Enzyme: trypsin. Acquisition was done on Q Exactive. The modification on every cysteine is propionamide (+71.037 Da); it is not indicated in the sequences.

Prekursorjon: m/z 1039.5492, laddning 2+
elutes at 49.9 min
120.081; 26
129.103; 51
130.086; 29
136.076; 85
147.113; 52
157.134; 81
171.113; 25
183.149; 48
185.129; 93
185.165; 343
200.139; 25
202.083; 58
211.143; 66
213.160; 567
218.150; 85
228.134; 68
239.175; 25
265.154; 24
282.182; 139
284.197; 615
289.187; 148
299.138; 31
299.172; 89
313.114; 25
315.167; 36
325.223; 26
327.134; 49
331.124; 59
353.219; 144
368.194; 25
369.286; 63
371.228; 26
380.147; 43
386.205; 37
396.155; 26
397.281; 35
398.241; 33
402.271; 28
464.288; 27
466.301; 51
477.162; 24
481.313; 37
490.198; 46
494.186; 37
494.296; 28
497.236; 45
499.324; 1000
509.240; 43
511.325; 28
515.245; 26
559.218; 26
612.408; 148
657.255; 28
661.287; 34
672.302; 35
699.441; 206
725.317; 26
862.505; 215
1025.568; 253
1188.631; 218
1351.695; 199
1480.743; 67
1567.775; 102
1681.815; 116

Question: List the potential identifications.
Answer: LVALNSEYYYYSLPLAAK (99%)

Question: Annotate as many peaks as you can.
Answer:
y1	147.113
y2	218.150
y3	289.187
y4	402.271
y5	499.324
y6	612.408
y7	699.441
y8	862.505
y9	1025.568
y10	1188.631
y11	1351.695
y12	1480.743
y13	1567.775
y14	1681.815
b2	213.160
b3	284.197
b4	397.281
b5	511.325
y1-H2O	129.103
y1-NH3	130.086
y2-H2O	200.139
b5-NH3	494.296
a2	185.165
a4	369.286
internal-AL-CO	157.134
internal-VA	171.113
internal-LP-CO	183.149
internal-AL	185.129
internal-NS	202.083
internal-LP	211.143
internal-LN	228.134
internal-PLA	282.182
internal-YY-CO	299.138
internal-ALN	299.172
internal-NSE-H2O	313.114
internal-LNS	315.167
internal-YY	327.134
internal-NSE	331.124
internal-PLAA	353.219
internal-SEY	380.147
internal-ALNS	386.205
internal-VALN	398.241
internal-YYY	490.198
internal-NSEY	494.186
imm. Y	136.076

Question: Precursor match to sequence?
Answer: Calculation gives m/z 1039.5459, hence an error of +3.2 ppm.